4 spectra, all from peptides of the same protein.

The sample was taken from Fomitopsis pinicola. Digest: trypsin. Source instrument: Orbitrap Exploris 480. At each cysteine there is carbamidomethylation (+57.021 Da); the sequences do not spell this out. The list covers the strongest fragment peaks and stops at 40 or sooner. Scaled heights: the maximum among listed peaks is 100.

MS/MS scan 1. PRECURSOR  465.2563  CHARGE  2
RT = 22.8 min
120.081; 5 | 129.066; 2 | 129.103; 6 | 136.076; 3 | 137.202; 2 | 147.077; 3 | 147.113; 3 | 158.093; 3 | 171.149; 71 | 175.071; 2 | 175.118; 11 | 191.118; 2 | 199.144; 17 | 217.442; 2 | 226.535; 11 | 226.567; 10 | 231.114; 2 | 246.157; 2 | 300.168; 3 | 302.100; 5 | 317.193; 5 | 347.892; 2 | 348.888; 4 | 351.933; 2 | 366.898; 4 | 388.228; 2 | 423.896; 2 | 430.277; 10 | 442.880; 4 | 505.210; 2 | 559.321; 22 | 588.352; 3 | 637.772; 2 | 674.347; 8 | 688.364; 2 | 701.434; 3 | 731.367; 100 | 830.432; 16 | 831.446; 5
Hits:
1) VVGDEIAAR: firm
Interpreted peaks: 731.367 (y7), 171.149 (a2), 559.321 (y5), 199.144 (b2), 830.432 (y8), 175.118 (y1), 430.277 (y4), 674.347 (y6), 317.193 (y3), 302.100 (int GDE), 300.168 (y3-NH3), 158.093 (y1-NH3), 246.157 (y2)

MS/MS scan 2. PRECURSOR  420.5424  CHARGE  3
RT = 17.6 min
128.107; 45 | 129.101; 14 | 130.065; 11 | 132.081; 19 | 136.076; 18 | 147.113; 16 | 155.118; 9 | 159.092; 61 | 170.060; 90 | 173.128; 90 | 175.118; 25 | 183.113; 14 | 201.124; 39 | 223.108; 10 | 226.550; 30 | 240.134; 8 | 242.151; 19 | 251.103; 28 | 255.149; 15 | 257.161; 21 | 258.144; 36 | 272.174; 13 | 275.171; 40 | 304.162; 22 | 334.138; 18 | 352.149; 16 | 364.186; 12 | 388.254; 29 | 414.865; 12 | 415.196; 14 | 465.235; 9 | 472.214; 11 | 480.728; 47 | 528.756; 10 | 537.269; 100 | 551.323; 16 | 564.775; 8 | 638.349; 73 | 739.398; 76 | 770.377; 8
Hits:
1) WLNQREEER: firm
Interpreted peaks: 537.269 (y8++), 159.092 (imm(W)), 480.728 (y7++), 175.118 (y1), 304.162 (y2), 415.196 (y3-H2O), 272.174 (a2), 414.865 (parent-NH3+++), 472.214 (y7-NH3++), 528.756 (y8-NH3++)

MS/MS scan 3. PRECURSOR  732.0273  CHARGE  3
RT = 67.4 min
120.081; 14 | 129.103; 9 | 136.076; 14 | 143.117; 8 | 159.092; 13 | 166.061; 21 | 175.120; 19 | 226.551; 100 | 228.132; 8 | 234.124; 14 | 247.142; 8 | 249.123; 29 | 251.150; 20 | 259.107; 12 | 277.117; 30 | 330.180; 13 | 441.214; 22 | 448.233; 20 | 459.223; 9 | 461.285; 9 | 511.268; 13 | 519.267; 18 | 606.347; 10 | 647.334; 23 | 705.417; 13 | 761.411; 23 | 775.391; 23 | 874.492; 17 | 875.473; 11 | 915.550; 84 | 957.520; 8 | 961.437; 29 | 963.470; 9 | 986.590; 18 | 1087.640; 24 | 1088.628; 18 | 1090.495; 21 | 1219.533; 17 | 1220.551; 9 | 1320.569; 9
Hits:
1) IHPIWNLTEEGEQQASWR: firm
Interpreted peaks: 961.437 (y8), 761.411 (b6), 775.391 (y6), 647.334 (y5), 1090.495 (y9), 448.233 (y3), 251.150 (b2), 175.120 (y1), 519.267 (y4), 1219.533 (y10), 874.492 (b7), 159.092 (imm(W)), 511.268 (int PIWN), 1320.569 (y11), 963.470 (y16-H2O++), 461.285 (b4), 957.520 (b8-H2O)

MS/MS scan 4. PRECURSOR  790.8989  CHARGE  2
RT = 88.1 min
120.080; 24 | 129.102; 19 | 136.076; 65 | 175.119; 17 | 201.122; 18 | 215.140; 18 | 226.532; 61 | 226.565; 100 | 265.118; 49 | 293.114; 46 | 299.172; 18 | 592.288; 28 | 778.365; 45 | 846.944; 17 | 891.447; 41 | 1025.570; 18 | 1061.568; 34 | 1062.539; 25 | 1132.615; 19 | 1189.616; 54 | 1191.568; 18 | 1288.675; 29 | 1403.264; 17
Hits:
1) YEVGAGLLWNAMTR: firm
Interpreted peaks: 136.076 (imm(Y)), 1189.616 (y11), 265.118 (a2), 293.114 (b2), 778.365 (y6), 891.447 (y7), 1061.568 (y9), 1288.675 (y12), 592.288 (y5), 1132.615 (y10), 299.172 (int GAGL), 175.119 (y1)

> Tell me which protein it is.
FAD/NAD-binding domain-containing protein (FOMPIDRAFT_143501, S8F254, Fomitopsis schrenkii).

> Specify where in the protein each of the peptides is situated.
WLNQREEER (209-217), YEVGAGLLWNAMTR (491-504), VVGDEIAAR (570-578), IHPIWNLTEEGEQQASWR (579-596).

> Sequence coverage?
Sequence coverage: 50/638 residues, 8%.